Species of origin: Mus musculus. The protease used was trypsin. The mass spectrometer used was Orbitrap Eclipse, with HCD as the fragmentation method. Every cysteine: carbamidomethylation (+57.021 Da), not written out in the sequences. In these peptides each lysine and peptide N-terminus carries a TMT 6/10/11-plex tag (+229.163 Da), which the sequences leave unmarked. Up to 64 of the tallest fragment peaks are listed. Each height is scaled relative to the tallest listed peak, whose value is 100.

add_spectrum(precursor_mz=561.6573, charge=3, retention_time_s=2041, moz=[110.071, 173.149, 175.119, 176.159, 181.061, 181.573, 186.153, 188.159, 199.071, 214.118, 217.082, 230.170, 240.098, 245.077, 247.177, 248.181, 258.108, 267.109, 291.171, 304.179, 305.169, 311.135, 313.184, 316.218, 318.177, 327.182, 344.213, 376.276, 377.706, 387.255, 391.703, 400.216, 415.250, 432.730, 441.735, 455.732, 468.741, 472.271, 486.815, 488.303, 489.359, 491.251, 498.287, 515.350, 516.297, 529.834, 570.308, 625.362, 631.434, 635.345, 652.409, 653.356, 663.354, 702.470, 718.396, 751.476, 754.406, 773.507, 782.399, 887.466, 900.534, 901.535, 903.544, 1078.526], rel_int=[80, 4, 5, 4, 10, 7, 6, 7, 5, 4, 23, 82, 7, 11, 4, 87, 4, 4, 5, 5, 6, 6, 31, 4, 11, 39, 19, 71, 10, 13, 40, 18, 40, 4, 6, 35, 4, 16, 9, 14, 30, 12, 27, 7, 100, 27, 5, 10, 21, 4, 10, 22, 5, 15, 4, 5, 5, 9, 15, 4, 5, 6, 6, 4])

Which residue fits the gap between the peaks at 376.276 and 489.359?
Difference 113.083, in line with leucine or isoleucine (L/I) (residue mass 113.084).

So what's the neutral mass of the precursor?
1681.950 Da, i.e. (m/z − 1.00728) × 3.

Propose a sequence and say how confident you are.
NATHEQAAAALK (very strong)

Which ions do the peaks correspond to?
376.276 -> y1, 489.359 -> y2, 631.434 -> y4, 316.218 -> y4^2+, 702.470 -> y5, 773.507 -> y6, 387.255 -> y6^2+, 344.213 -> b1, 415.250 -> b2, 516.297 -> b3, 653.356 -> b4, 327.182 -> b4^2+, 782.399 -> b5, 391.703 -> b5^2+, 455.732 -> b6^2+, 491.251 -> b7^2+, 498.287 -> b3-H2O, 635.345 -> b4-H2O, 318.177 -> b4-H2O^2+, 488.303 -> a3, 625.362 -> a4, 754.406 -> a5, 214.118 -> internal-AAA, 240.098 -> internal-EQ-H2O, 258.108 -> internal-EQ, 267.109 -> internal-HE, 110.071 -> immonium H, 230.170 -> whole tag

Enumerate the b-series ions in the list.
b1, b2, b3, b4, b5, b6 and b7.

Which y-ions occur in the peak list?
y1, y2, y4, y5 and y6.

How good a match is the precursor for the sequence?
Calc. m/z 561.6578, error -1.0 ppm.

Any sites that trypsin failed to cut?
No.